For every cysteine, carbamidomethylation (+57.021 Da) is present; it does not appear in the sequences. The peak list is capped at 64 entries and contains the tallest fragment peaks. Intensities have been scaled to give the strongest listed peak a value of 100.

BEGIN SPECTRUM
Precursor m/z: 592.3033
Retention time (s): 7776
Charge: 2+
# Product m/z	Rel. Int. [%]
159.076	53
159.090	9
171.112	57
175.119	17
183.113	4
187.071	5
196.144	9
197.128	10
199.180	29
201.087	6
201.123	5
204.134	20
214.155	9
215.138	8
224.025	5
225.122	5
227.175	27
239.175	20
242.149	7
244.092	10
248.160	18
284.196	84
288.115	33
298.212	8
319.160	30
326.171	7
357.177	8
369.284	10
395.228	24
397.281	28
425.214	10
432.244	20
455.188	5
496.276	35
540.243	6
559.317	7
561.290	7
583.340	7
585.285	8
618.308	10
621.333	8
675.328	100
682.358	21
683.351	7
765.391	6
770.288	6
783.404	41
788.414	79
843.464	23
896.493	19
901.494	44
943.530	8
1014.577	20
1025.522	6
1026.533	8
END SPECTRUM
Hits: {"SAELTWTFTK": 0.99}
Explained intensity: 25%
Cleavages seen: 7 of 9
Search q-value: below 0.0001
Source protein: Copper-resistant cuproprotein CopI (copI, Q9I036)
Protein positions: 146-155
Residues the ladder does not order: S1-A2, T9-K10
Labelled peaks:
b2: 159.076
immonium W: 159.090
y2: 248.160
b3: 288.115
y3: 395.228
y4: 496.276
y5: 682.358
y6-H2O: 765.391
y6: 783.404
y7: 896.493
y8: 1025.522
y8 isotope: 1026.533
Probably mixed in: AVILLGGELDGK (2+, m/z 592.85): b2 171.112, y2 204.134, b3 284.196, y3 319.160, b4 397.281, y4 432.244, y5 561.290, y6 618.308, y7 675.328, y8 788.414, y9 901.494, y10 1014.577

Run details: The sample comes from Pseudomonas aeruginosa PAO1. Proteomic study of how zinc availability affects Pseudomonas aeruginosa, comparing cultures grown in M9 minimal medium with or without 14.2 µM added Zn2+. Strain MPAO1 and a cntM knockout unable to make the zinc-complexing metabolite pseudopaline were used, with biological triplicates analysed by both DDA and DIA. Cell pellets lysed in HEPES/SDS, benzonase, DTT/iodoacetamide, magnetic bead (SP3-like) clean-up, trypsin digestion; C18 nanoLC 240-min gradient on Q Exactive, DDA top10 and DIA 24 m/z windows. Cleavage enzyme: trypsin. MS instrument: Q Exactive.